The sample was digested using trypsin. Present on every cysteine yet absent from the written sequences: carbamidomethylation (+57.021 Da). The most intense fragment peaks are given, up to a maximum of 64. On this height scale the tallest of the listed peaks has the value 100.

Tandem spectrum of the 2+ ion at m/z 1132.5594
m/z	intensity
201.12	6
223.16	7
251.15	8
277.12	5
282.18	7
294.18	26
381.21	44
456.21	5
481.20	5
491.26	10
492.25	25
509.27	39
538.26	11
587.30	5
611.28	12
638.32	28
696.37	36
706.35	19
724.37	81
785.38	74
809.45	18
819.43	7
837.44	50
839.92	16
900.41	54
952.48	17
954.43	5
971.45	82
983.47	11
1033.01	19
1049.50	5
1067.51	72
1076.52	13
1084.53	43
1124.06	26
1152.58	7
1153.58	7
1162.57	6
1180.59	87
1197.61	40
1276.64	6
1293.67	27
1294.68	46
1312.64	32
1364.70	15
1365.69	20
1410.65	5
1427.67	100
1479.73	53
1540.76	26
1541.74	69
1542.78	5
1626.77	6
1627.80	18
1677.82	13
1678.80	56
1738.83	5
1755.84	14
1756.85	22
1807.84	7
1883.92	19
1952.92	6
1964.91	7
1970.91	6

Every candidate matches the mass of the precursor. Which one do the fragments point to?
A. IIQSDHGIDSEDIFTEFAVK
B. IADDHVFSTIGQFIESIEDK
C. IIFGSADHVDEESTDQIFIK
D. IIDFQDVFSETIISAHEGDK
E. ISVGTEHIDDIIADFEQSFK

E (ISVGTEHIDDIIADFEQSFK).

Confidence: secure
Assigned peaks: 201.12 is b2, 223.16 is internal-HI-CO, 251.15 is internal-HI, 277.12 is internal-FE, 282.18 is b3-H2O, 294.18 is y2, 381.21 is y3, 481.20 is internal-HIDD, 491.26 is y4-H2O, 492.25 is y4-NH3, 509.27 is y4, 587.30 is b6, 638.32 is y5, 696.37 is a7, 706.35 is b7-H2O, 724.37 is b7, 785.38 is y6, 809.45 is a8, 819.43 is b8-H2O, 837.44 is b8, 900.41 is y7, 952.48 is b9, 954.43 is y8-NH3, 971.45 is y8, 1049.50 is b10-H2O, 1067.51 is b10, 1084.53 is y9, 1124.06 is precursor-NH3^2, 1162.57 is b11-H2O, 1180.59 is b11, 1197.61 is y10, 1293.67 is b12, 1312.64 is y11, 1364.70 is b13, 1365.69 is b13 iso1, 1410.65 is y12-NH3, 1427.67 is y12, 1479.73 is b14, 1540.76 is y13, 1677.82 is y14, 1755.84 is b16, 1756.85 is b16 iso1, 1883.92 is b17, 1952.92 is b18-H2O, 1964.91 is y17, 1970.91 is b18